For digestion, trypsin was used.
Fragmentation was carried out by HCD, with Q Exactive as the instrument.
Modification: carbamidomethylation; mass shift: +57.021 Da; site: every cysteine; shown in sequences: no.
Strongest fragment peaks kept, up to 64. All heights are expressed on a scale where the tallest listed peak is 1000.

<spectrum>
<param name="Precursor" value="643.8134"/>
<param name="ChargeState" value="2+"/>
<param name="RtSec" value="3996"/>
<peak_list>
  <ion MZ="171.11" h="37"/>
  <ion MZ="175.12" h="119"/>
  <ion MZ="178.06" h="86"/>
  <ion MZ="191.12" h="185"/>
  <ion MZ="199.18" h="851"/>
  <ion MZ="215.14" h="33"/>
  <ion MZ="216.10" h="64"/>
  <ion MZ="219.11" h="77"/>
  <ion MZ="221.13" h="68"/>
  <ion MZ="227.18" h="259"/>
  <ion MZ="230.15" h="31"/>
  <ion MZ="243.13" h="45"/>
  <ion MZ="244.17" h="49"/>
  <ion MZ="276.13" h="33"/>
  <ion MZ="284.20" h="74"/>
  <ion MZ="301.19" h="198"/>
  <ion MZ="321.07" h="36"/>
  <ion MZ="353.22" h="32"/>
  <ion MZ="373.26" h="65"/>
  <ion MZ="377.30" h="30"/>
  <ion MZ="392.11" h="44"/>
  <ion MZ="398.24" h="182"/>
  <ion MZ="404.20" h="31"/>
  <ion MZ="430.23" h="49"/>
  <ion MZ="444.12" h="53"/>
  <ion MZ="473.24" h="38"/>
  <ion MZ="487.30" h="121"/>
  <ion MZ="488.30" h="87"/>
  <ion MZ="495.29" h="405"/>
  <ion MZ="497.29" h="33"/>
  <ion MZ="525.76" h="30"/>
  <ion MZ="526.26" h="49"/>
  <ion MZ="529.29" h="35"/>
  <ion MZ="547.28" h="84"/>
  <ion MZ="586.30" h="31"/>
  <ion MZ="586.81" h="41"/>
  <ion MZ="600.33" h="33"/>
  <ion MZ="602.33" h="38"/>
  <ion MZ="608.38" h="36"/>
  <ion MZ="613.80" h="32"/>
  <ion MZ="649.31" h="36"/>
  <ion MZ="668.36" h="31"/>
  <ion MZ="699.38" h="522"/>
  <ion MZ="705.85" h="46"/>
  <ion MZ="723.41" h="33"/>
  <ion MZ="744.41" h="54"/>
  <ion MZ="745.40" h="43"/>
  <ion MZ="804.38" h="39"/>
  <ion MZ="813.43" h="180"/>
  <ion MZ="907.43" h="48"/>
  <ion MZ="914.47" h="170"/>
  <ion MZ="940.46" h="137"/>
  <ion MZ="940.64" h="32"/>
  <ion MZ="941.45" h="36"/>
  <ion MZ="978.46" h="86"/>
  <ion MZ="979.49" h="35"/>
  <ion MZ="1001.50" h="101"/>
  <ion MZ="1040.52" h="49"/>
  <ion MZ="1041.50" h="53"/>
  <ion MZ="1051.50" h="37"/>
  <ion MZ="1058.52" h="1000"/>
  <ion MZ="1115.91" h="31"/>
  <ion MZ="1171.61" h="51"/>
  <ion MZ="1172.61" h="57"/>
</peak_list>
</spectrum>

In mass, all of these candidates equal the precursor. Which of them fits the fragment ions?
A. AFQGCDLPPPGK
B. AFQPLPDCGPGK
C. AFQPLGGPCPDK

A
How many b and y ions match? 8 for A, 3 for B and 2 for C.

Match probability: 99%
Peak assignments: 301.19 y3 +PGK; 398.24 y4 +P; 495.29 y5 +P; 608.38 y6 +L; 723.41 y7 +D; 940.46 y9 +GC; 219.11 b2 +AF; 404.20 b4 +QG; 1051.50 y10-17; 525.76 y10-18^2; 526.26 y10-17^2; 191.12 a2